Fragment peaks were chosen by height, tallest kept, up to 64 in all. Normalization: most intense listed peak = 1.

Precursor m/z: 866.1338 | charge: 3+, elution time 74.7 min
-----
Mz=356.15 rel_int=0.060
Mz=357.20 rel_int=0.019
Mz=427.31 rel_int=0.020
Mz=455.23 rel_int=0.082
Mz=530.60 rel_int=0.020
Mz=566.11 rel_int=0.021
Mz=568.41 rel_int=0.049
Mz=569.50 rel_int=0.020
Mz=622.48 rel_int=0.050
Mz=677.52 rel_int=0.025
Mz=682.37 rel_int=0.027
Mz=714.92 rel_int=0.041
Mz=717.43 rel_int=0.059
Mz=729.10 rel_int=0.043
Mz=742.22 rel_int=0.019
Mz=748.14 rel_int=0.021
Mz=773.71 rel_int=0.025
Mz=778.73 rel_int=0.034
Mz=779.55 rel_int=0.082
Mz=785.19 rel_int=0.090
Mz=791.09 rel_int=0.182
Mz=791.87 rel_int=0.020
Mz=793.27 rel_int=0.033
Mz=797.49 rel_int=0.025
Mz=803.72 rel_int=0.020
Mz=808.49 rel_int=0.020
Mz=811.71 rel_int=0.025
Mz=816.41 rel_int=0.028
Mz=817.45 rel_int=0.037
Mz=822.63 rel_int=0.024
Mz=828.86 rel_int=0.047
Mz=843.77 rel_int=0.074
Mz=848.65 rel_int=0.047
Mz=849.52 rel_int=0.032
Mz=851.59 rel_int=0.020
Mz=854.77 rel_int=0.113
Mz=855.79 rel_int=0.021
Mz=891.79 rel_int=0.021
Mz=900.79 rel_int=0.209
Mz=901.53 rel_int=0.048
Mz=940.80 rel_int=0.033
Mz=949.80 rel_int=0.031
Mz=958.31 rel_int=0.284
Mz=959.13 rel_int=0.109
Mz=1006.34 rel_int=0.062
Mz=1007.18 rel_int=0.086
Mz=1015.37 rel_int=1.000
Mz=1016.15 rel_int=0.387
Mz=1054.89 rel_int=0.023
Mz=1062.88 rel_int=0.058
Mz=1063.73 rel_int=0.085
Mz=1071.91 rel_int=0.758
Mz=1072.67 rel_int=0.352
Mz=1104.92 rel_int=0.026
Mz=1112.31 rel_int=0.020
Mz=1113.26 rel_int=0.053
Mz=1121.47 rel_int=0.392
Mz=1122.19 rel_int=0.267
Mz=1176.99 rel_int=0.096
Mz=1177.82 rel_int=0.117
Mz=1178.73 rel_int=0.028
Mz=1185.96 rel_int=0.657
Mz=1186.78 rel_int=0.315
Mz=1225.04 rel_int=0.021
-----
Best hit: LIEVLNDNTQNVLADKVVEVNEK (firm)
Calculated mass: 2595.3756 Da; Bonds covered: 10 of 22; Protein: Nuclease SbcCD subunit C (sbcC, Q18AP3); Position in protein: 108-130; Residues whose order the peaks leave open: N8-Q10, N11-V12, L13-K16, V18-K23
Assignments:
-----
Mz=356.15 rel_int=0.060 annotation=b3
Mz=357.20 rel_int=0.019 annotation=b3 13C
Mz=427.31 rel_int=0.020 annotation=?
Mz=455.23 rel_int=0.082 annotation=b4
Mz=530.60 rel_int=0.020 annotation=?
Mz=566.11 rel_int=0.021 annotation=?
Mz=568.41 rel_int=0.049 annotation=b5
Mz=569.50 rel_int=0.020 annotation=b5 13C
Mz=622.48 rel_int=0.050 annotation=y11(2+)
Mz=677.52 rel_int=0.025 annotation=?
Mz=682.37 rel_int=0.027 annotation=b6
Mz=714.92 rel_int=0.041 annotation=?
Mz=717.43 rel_int=0.059 annotation=y6
Mz=729.10 rel_int=0.043 annotation=y13(2+)
Mz=742.22 rel_int=0.019 annotation=?
Mz=748.14 rel_int=0.021 annotation=?
Mz=773.71 rel_int=0.025 annotation=?
Mz=778.73 rel_int=0.034 annotation=?
Mz=779.55 rel_int=0.082 annotation=b7-H2O
Mz=785.19 rel_int=0.090 annotation=?
Mz=791.09 rel_int=0.182 annotation=y21(3+)
Mz=791.87 rel_int=0.020 annotation=?
Mz=793.27 rel_int=0.033 annotation=?
Mz=797.49 rel_int=0.025 annotation=b7
Mz=803.72 rel_int=0.020 annotation=?
Mz=808.49 rel_int=0.020 annotation=?
Mz=811.71 rel_int=0.025 annotation=?
Mz=816.41 rel_int=0.028 annotation=y7
Mz=817.45 rel_int=0.037 annotation=?
Mz=822.63 rel_int=0.024 annotation=?
Mz=828.86 rel_int=0.047 annotation=?
Mz=843.77 rel_int=0.074 annotation=?
Mz=848.65 rel_int=0.047 annotation=?
Mz=849.52 rel_int=0.032 annotation=?
Mz=851.59 rel_int=0.020 annotation=?
Mz=854.77 rel_int=0.113 annotation=?
Mz=855.79 rel_int=0.021 annotation=?
Mz=891.79 rel_int=0.021 annotation=?
Mz=900.79 rel_int=0.209 annotation=y16(2+)
Mz=901.53 rel_int=0.048 annotation=?
Mz=940.80 rel_int=0.033 annotation=?
Mz=949.80 rel_int=0.031 annotation=?
Mz=958.31 rel_int=0.284 annotation=y17(2+)
Mz=959.13 rel_int=0.109 annotation=?
Mz=1006.34 rel_int=0.062 annotation=?
Mz=1007.18 rel_int=0.086 annotation=?
Mz=1015.37 rel_int=1.000 annotation=y18(2+)
Mz=1016.15 rel_int=0.387 annotation=?
Mz=1054.89 rel_int=0.023 annotation=?
Mz=1062.88 rel_int=0.058 annotation=?
Mz=1063.73 rel_int=0.085 annotation=?
Mz=1071.91 rel_int=0.758 annotation=y19(2+)
Mz=1072.67 rel_int=0.352 annotation=?
Mz=1104.92 rel_int=0.026 annotation=?
Mz=1112.31 rel_int=0.020 annotation=?
Mz=1113.26 rel_int=0.053 annotation=?
Mz=1121.47 rel_int=0.392 annotation=y20(2+)
Mz=1122.19 rel_int=0.267 annotation=?
Mz=1176.99 rel_int=0.096 annotation=y21-H2O(2+) or y21-NH3(2+)
Mz=1177.82 rel_int=0.117 annotation=?
Mz=1178.73 rel_int=0.028 annotation=?
Mz=1185.96 rel_int=0.657 annotation=y21(2+)
Mz=1186.78 rel_int=0.315 annotation=?
Mz=1225.04 rel_int=0.021 annotation=?
-----

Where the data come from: Source species: Clostridioides difficile 630. Recorded for this sample: strain: 630Δerm; material: cells; extract: cytosolic protein fraction; medium: brain heart infusion (BHI) complex medium; time: late exponential phase; internal standard: 15N-labelled cells grown on 15N-CDCM. The protein sample was treated with trypsin for digestion. Fragmentation: CID; instrument: LTQ Orbitrap Velos. Expect fragment mass errors of up to 0.5 m/z.